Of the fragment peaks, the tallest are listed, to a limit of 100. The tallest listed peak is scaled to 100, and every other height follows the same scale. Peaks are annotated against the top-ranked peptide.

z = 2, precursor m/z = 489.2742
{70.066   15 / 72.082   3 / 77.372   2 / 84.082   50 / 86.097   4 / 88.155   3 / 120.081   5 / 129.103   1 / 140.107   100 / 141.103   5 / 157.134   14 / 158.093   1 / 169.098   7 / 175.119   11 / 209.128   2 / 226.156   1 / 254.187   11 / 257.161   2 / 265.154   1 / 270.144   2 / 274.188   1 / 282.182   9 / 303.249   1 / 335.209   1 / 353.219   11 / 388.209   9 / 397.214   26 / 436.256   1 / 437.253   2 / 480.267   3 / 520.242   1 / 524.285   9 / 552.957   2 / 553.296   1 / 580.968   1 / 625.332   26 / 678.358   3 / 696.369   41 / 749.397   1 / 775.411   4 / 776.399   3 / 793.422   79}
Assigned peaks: 175.119 is y1 +R, 274.188 is y2 +V, 437.253 is y3 +Y, 524.285 is y4 +S, 625.332 is y5 +T, 696.369 is y6 +A, 793.422 is y7 +P, 397.214 is y7 2+, 282.182 is b2 +K[Propionyl]P, 353.219 is b3 +A, 158.093 is y1-NH3, 257.161 is y2-NH3, 678.358 is y6-H2O, 775.411 is y7-H2O, 776.399 is y7-NH3, 388.209 is y7-H2O 2+, 265.154 is b2-NH3, 335.209 is b3-H2O, 436.256 is b4-H2O, 157.134 is a1, 254.187 is a2, 480.267 is p-H2O 2+, 141.103 is int PA-CO, 169.098 is int PA, 270.144 is int PAT, 520.242 is int PATSY, 70.066 is imm. P, 72.082 is imm. V
Proposed sequence: K[Propionyl]PATSYVR - moderate, 70%; or [Propionyl]-KPATSYVR - very low, 20%
Localization is not certain.
Organism: Homo sapiens | Observed mass: 976.534 Da

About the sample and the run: Species: Homo sapiens. Sample conditions: strain: U2OS; material: cells (histone gel bands from total extract). enzyme=trypsin. Fragmentation by HCD; spectra measured on Q Exactive HF.